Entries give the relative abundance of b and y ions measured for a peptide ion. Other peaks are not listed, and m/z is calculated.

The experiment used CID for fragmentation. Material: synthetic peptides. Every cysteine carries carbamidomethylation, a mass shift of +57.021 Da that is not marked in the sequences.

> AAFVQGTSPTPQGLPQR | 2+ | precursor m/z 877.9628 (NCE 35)
- 993.55[999] <y9>
- 1355.70[910] <b14>
- 400.23[802] <y3>
- 1080.58[546] <y10>
- 795.45[539] <y7>
- 1238.65[450] <y12>
- 762.38[309] <b8>
- 683.86[253] <y13^2>
- 960.48[249] <b10>
- 733.39[160] <y14^2>
- 675.35[153] <b7>
- 1366.71[151] <y13>
- 1181.63[136] <y11>
- 570.34[131] <y5>
- 806.93[119] <y15^2>
- 1185.59[109] <b12>
- 517.28[96] <b5>
- 389.22[93] <b4>
- 513.31[59] <y4>
- 1580.81[50] <b16>
- 1242.61[44] <b13>
- 574.30[36] <b6>
- 290.15[32] <b3>
- 896.49[29] <y8>
- 842.44[15] <y16^2>
- 1452.75[9] <b15>
- 698.39[8] <y6>
- 1057.53[4] <b11>
- 1465.78[4] <y14>
- 303.18[3] <y2>

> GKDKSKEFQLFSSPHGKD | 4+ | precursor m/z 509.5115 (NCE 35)
- 617.31[999] <y16^3>
- 494.25[724] <y9^2>
- 494.92[724] <b13^3>
- 581.32[516] <b10^2>
- 698.37[473] <b12^2>
- 578.97[463] <y15^3>
- 727.34[430] <y7>
- 456.22[417] <y4>
- 572.96[402] <b15^3>
- 634.67[373] <b17^3>
- 553.27[349] <y5>
- 741.88[345] <b13^2>
- 465.91[329] <b12^3>
- 631.81[268] <y11^2>
- 437.71[247] <y8^2>
- 460.75[240] <b8^2>
- 277.14[233] <y5^2>
- 536.27[204] <y14^3>
- 186.12[192] <b2>
- 524.77[184] <b9^2>
- 319.16[175] <y3>
- 874.41[164] <y8>
- 558.28[155] <y10^2>
- 421.54[147] <y11^3>
- 591.97[139] <b16^3>
- 803.90[122] <y14^2>
- 387.21[117] <b7^2>
- 516.28[111] <b5>
- 301.15[99] <b3>
- 654.85[98] <b11^2>
- 429.25[98] <b4>
- 364.17[96] <y7^2>
- 790.41[95] <b14^2>
- 228.61[78] <y4^2>
- 644.37[74] <b6>
- 320.66[69] <y6^2>
- 322.69[55] <b6^2>
- 527.28[52] <b14^3>
- 773.42[45] <b7>
- 920.48[43] <b8>
- 660.01[41] <y17^3>
- 350.19[39] <b9^3>
- 987.49[36] <y9>
- 760.38[32] <y13^2>
- 329.83[29] <y9^3>
- 262.14[29] <y2>
- 867.94[27] <y15^2>
- 185.10[27] <y5^3>
- 214.11[22] <y6^3>
- 243.12[16] <y7^3>
- 858.94[14] <b15^2>
- 215.13[14] <b4^2>
- 215.46[14] <b6^3>
- 887.45[14] <b16^2>
- 1161.63[10] <b10>
- 989.51[9] <y17^2>
- 172.76[9] <b5^3>
- 258.48[8] <b7^3>
- 258.64[8] <b5^2>
- 1048.54[8] <b9>
- 951.50[6] <b17^2>
- 292.14[5] <y8^3>
- 151.08[4] <b3^2>
- 1262.62[3] <y11>
- 152.74[3] <y4^3>
- 1115.55[3] <y10>

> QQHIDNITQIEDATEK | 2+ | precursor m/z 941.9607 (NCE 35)
- 933.45[999] <y8>
- 1034.50[99] <y9>
- 1261.63[83] <y11>
- 1376.65[75] <y12>
- 877.93[68] <y15^2>
- 692.31[63] <y6>
- 805.39[54] <y7>
- 448.24[52] <y4>
- 563.27[47] <y5>
- 377.20[37] <y3>
- 1489.74[36] <y13>
- 868.91[31] <b15^2>
- 849.42[31] <b7>
- 1147.58[22] <y10>
- 804.39[19] <b14^2>
- 622.29[16] <b5>
- 394.18[14] <b3>
- 736.34[13] <b6>
- 1191.61[10] <b10>
- 596.31[10] <b10^2>
- 745.37[10] <y13^2>
- 1320.65[9] <b11>
- 507.27[7] <b4>
- 1078.53[7] <b9>
- 1435.68[7] <b12>
- 1626.80[7] <y14>
- 718.34[6] <b12^2>
- 574.30[6] <y10^2>
- 276.16[6] <y2>
- 1736.81[5] <b15>
- 631.32[4] <y11^2>
- 950.47[3] <b8>
- 467.23[2] <y8^2>
- 1506.72[1] <b13>

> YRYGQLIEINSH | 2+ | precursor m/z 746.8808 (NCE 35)
- 894.48[999] <b7>
- 1023.53[860] <b8>
- 1136.61[744] <b9>
- 1337.68[710] <b11>
- 1250.65[596] <b10>
- 599.28[562] <y5>
- 470.24[315] <y4>
- 781.40[276] <b6>
- 357.15[251] <y3>
- 712.36[234] <y6>
- 668.32[185] <b5>
- 243.11[170] <y2>
- 1173.59[152] <y10>
- 669.35[139] <b11^2>
- 825.45[107] <y7>
- 320.17[97] <b2>
- 540.26[56] <b4>
- 1010.53[41] <y9>
- 512.27[37] <b8^2>
- 665.35[36] <y11^2>
- 483.24[33] <b3>
- 625.83[18] <b10^2>
- 568.81[15] <b9^2>
- 953.51[10] <y8>
- 447.75[8] <b7^2>
- 391.20[7] <b6^2>
- 587.30[2] <y10^2>
- 413.23[1] <y7^2>

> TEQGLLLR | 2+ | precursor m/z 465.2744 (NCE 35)
- 699.45[999] <y6>
- 571.39[400] <y5>
- 231.10[363] <b2>
- 401.29[200] <y3>
- 350.23[189] <y6^2>
- 288.20[126] <y2>
- 529.26[92] <b5>
- 359.16[91] <b3>
- 514.37[62] <y4>
- 642.35[57] <b6>
- 755.43[44] <b7>
- 175.12[41] <y1>
- 416.18[28] <b4>
- 414.75[20] <y7^2>
- 257.69[8] <y4^2>
- 828.49[7] <y7>
- 286.20[1] <y5^2>

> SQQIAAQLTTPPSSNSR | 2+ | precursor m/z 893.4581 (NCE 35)
- 744.36[999] <y7>
- 1042.55[310] <b10>
- 845.41[140] <y8>
- 946.46[108] <y9>
- 840.46[91] <b8>
- 941.51[76] <b9>
- 1059.54[66] <y10>
- 1187.60[44] <y11>
- 1258.64[41] <y12>
- 727.37[37] <b7>
- 1329.68[31] <y13>
- 599.31[21] <b6>
- 647.31[15] <y6>
- 463.23[15] <y4>
- 528.28[13] <b5>
- 785.91[12] <y15^2>
- 1323.69[12] <b13>
- 457.24[11] <b4>
- 1442.76[9] <y14>
- 344.16[8] <b3>
- 376.19[6] <y3>
- 1611.80[5] <b16>
- 550.26[5] <y5>
- 1139.61[5] <b11>
- 1410.72[4] <b14>
- 1524.77[4] <b15>
- 665.34[3] <y13^2>
- 849.94[2] <y16^2>
- 594.30[2] <y11^2>
- 262.15[2] <y2>
- 1236.66[1] <b12>
- 1570.82[1] <y15>
- 423.21[1] <y8^2>
- 530.28[1] <y10^2>

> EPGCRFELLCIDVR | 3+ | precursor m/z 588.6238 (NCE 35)
- 662.33[999] <y5>
- 502.30[413] <y4>
- 389.21[275] <y3>
- 274.19[273] <y2>
- 775.41[258] <y6>
- 331.67[190] <y5^2>
- 388.21[163] <y6^2>
- 745.84[158] <b12^2>
- 888.50[99] <y7>
- 444.75[79] <y7^2>
- 551.77[62] <b9^2>
- 769.38[44] <y12^2>
- 747.32[28] <b6>
- 660.86[20] <y10^2>
- 495.23[13] <b8^2>
- 251.65[12] <y4^2>
- 175.12[12] <y1>
- 1017.54[12] <y8>
- 509.27[12] <y8^2>
- 688.33[12] <b11^2>
- 876.37[11] <b7>
- 631.79[11] <b10^2>
- 227.10[10] <b2>
- 740.87[8] <y11^2>
- 300.63[7] <b5^2>
- 438.69[5] <b7^2>
- 817.91[5] <y13^2>
- 989.45[4] <b8>
- 795.38[4] <b13^2>
- 1102.54[4] <b9>
- 284.12[3] <b3>
- 600.26[3] <b5>
- 374.17[2] <b6^2>
- 1164.61[1] <y9>
- 444.15[1] <b4>
- 195.11[1] <y3^2>
- 1262.57[1] <b10>

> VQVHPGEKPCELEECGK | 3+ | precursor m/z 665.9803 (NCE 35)
- 766.84[999] <y13^2>
- 884.90[332] <y15^2>
- 835.37[250] <y14^2>
- 464.26[96] <b4>
- 561.23[96] <y9^2>
- 561.31[96] <b5>
- 1121.46[71] <y9>
- 622.25[53] <y5>
- 228.13[49] <b2>
- 718.31[45] <y12^2>
- 875.47[39] <b8>
- 625.28[37] <y10^2>
- 816.89[37] <b14^2>
- 364.16[33] <y3>
- 752.37[28] <b13^2>
- 327.20[28] <b3>
- 493.21[25] <y4>
- 735.33[25] <y6>
- 1435.62[23] <y12>
- 864.38[23] <y7>
- 925.41[22] <b16^2>
- 631.30[20] <b11^2>
- 747.38[19] <b7>
- 1532.67[17] <y13>
- 896.90[16] <b15^2>
- 566.78[16] <b10^2>
- 1024.41[14] <y8>
- 309.67[10] <b6^2>
- 618.34[10] <b6>
- 687.85[9] <b12^2>
- 689.80[8] <y11^2>
- 948.93[8] <y16^2>
- 512.71[7] <y8^2>
- 486.77[7] <b9^2>
- 1249.56[6] <y10>
- 972.53[5] <b9>
- 432.69[4] <y7^2>
- 438.24[4] <b8^2>
- 247.11[4] <y4^2>
- 374.19[3] <b7^2>
- 204.13[3] <y2>
- 368.17[2] <y6^2>
- 1374.68[1] <b12>
- 1378.60[1] <y11>
- 281.16[1] <b5^2>
- 1132.56[1] <b10>
- 1261.60[1] <b11>